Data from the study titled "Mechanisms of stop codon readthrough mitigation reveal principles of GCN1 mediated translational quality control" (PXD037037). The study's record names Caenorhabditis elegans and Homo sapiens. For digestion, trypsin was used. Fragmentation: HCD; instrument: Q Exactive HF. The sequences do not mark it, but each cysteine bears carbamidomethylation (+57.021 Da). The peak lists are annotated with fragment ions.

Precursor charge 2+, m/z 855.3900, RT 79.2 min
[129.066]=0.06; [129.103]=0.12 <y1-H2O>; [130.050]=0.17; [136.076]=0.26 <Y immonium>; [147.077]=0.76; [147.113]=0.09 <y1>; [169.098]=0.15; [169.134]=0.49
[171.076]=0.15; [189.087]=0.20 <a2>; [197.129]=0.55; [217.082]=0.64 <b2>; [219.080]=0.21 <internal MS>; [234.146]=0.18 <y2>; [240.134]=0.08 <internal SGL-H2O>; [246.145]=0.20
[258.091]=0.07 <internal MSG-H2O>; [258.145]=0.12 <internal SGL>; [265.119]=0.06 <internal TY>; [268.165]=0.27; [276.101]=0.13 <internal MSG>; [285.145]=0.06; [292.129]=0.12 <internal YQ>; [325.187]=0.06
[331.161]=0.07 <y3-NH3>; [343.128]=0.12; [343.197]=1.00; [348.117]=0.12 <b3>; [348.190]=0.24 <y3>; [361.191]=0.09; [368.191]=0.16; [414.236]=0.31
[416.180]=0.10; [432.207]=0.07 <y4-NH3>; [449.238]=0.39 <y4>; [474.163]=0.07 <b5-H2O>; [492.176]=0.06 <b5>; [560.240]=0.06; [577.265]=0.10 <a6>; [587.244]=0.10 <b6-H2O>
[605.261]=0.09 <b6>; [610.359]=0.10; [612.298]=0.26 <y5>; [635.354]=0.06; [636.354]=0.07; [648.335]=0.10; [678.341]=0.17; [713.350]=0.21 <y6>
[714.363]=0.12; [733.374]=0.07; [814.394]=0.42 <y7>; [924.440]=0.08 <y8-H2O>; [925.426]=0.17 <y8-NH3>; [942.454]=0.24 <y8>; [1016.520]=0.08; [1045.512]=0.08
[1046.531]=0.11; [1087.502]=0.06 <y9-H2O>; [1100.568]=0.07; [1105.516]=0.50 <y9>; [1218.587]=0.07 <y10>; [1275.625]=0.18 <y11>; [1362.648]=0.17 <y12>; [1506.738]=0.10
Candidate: TDMSGLYQTTYTNSK, almost certain
Modifications: none
Elemental formula: C72H112N18O28S
Calculated mass: 1708.7614 Da
Error: +2.4 ppm
Share of listed intensity explained: 50%
Source protein: Aminopeptidase (anp-1, Q22317)
Location: 200-214
Residues the ladder does not order: T1-D2